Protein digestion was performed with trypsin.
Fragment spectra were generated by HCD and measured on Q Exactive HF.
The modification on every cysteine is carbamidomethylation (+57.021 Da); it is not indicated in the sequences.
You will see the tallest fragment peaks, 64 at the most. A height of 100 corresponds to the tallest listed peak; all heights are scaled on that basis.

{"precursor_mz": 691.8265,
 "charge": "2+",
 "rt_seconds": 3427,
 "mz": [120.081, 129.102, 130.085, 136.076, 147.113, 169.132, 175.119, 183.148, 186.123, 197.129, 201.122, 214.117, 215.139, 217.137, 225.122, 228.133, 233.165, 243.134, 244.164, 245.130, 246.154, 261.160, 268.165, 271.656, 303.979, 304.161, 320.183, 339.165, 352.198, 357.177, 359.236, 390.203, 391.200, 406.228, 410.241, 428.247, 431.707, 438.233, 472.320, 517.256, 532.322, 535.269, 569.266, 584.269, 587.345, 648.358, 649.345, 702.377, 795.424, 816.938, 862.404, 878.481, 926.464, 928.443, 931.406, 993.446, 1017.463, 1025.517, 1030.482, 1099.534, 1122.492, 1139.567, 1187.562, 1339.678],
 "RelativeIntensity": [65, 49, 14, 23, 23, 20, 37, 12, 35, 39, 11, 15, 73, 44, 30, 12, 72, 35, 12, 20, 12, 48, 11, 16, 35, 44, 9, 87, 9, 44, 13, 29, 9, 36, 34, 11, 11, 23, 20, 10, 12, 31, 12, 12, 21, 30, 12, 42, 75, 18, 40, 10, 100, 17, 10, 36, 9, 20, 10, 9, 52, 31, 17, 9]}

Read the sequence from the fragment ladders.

Converting the precursor at m/z 691.8265 (2+) to neutral mass gives 1381.638 Da.

For the y series, read from the C-terminus and start from water plus a proton (19.018):
y1 175.119: +156.101 = R
y2 246.154: +71.035 = A
y3 359.236: +113.082 = L/I
y4 472.320: +113.084 = L/I
y5 587.345: +115.025 = D
y6 702.377: +115.032 = a gap consistent with D
y7 862.404: +160.027 = C(+57.02)
y8 993.446: +131.042 = M
y9 1122.492: +129.046 = E
From the final y ion to the full peptide (MH+): 260.15 = possibly F + L/I

The b series is read from the N-terminus and starts from a proton (1.007):
b2 261.160: +260.153 = possibly F + L/I
b3 390.203: +129.043 = E

Putting the steps together: [gap 260.153]EMC[gap 115.032]DLLAR. This is not a full sequence. Leu and Ile weigh the same, so both are written L.

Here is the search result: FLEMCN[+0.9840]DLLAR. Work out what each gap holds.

FL weighs 260.152, for the gap of 260.153.
N[+0.9840] weighs 115.027, for the gap of 115.032.
The whole peptide comes to 1381.637 Da, against 1381.638 measured.

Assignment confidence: confident, 99%
Ions assigned: 175.119 (y1), 246.154 (y2), 359.236 (y3), 472.320 (y4), 587.345 (y5), 702.377 (y6), 862.404 (y7), 431.707 (y7++), 993.446 (y8), 1122.492 (y9), 261.160 (b2), 390.203 (b3), 233.165 (a2), 120.081 (imm(F))